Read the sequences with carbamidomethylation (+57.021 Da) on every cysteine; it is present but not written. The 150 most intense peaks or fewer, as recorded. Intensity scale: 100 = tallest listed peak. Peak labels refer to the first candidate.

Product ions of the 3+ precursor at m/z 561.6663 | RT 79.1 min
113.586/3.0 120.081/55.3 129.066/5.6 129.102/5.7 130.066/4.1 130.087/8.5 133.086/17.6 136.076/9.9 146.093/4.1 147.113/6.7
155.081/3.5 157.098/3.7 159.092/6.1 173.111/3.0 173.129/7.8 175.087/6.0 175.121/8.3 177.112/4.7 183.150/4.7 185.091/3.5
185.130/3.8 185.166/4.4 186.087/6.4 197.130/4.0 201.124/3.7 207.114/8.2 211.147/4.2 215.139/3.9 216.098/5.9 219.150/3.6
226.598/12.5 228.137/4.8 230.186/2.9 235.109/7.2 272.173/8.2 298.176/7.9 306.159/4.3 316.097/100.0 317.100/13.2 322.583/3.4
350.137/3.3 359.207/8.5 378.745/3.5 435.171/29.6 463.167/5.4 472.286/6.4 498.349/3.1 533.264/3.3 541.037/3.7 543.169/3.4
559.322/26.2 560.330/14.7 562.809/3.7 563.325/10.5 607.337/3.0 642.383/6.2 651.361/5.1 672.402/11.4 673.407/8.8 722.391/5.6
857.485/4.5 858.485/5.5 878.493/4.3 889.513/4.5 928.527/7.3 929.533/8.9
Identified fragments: 175.12 -> y1 | 185.09 -> b2-H2O | 228.14 -> y4-NH3^2 | 272.17 -> y2 | 298.18 -> b3-H2O | 359.21 -> y3 | 472.29 -> y4 | 559.32 -> y5 | 560.33 -> y5 13C | 642.38 -> b6 | 672.40 -> y6 | 673.41 -> y6 13C | 857.49 -> y8 | 928.53 -> y9
Peptide: TTLLNVLAGQLSLSPR [confident]
Modified residues: none
Elemental formula: C74H131N21O23
Monoisotopic mass: 1681.9727 Da
Explained intensity: 22%
Neutral mass: 1681.977 Da
Order taken from the database: T1-V6, G9-Q10

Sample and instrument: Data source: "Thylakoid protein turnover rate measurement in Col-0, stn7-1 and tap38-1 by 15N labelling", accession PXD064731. The biological material was derived from Arabidopsis thaliana. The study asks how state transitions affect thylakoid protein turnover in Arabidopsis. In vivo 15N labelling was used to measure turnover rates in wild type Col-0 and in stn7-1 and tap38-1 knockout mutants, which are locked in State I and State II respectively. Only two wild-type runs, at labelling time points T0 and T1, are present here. Recorded for this sample: strain: Col-0; genotype: wild type; treatment: 15N metabolic labelling. The peptides result from digestion with trypsin. Spectra were acquired by HCD fragmentation; the instrument was Orbitrap Exploris 240.